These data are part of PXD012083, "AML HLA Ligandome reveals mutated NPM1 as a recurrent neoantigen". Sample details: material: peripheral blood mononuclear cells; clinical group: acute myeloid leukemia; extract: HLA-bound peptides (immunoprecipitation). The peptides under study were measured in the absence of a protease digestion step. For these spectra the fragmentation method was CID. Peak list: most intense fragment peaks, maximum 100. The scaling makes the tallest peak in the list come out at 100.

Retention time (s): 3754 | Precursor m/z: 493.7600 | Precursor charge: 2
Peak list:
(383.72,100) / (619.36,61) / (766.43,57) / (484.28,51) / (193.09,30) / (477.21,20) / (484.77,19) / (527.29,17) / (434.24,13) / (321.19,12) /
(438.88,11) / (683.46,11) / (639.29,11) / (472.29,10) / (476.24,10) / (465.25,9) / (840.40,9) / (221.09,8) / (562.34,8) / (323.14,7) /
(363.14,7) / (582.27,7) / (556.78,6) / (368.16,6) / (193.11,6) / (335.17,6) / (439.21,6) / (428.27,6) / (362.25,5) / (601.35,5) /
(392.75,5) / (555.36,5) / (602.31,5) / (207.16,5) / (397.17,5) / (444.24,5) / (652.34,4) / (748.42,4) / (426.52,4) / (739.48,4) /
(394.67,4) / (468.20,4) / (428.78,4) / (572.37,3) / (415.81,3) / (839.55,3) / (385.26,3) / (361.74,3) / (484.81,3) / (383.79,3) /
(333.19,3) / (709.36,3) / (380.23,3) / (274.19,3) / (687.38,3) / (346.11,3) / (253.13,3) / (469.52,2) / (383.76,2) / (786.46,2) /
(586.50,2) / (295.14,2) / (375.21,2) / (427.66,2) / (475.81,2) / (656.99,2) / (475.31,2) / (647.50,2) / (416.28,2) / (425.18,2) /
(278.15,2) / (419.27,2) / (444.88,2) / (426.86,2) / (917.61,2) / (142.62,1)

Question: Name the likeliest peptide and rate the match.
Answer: GYFGKVGMK (99%)

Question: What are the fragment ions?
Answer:
221.09: b2
278.15: y2
333.19: int(FGK)
335.17: y3
368.16: b3
375.21: y7-NH3^2
383.72: y7^2
425.18: b4
434.24: y4
465.25: y8^2
562.34: y5
619.36: y6
652.34: b6
709.36: b7
766.43: y7
840.40: b8